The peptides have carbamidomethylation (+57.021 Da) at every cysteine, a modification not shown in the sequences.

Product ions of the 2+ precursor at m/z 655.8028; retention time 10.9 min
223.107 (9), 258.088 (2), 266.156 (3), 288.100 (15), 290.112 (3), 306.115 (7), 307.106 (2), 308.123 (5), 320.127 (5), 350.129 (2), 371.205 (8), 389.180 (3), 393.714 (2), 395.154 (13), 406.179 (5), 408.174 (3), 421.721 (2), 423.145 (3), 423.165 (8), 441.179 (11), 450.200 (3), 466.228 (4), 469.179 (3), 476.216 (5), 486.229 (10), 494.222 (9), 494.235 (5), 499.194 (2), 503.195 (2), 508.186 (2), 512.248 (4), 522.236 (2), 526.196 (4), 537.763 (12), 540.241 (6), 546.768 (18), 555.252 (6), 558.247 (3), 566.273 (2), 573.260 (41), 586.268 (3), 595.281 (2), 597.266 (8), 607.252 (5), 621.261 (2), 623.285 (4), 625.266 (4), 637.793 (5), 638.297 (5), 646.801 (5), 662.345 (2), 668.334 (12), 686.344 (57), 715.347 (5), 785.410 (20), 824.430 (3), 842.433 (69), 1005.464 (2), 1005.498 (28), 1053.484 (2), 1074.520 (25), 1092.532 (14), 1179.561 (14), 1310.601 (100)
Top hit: MSSYGVLSDSHK
Probability: 0.99
Modified residues: none
Elemental formula: C55H87N15O20S
Theoretical neutral mass: 1309.5973 Da
Precursor mass error: -4.7 ppm
Matched intensity: 81%
Taxon: Saccharomyces cerevisiae
Neutral mass: 1309.591 Da
Residues the ladder does not order: S10-K12
Fragment ions: b3-H2O at 288.10, internal SYG-H2O at 290.11, b3 at 306.12, internal SYG at 308.12, y3 at 371.21, internal SSYG at 395.15, y8++ at 421.72, a4 at 441.18, b4 at 469.18, y4 at 486.23, b5-H2O at 508.19, b5 at 526.20, y10-H2O++ at 537.76, y10++ at 546.77, y5-H2O at 555.25, y5 at 573.26, a6 at 597.27, b6-H2O at 607.25, b6 at 625.27, precursor-H2O++ at 646.80, y6-H2O at 668.33, y6 at 686.34, y7 at 785.41, y8-H2O at 824.43, y8 at 842.43, y9 at 1005.50, y10-H2O at 1074.52, y10 at 1092.53, y11 at 1179.56, precursor at 1310.60

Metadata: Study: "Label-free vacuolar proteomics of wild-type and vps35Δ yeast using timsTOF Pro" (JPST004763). Material from Saccharomyces cerevisiae was analysed. Protein cleavage by trypsin. Recorded on timsTOF Pro.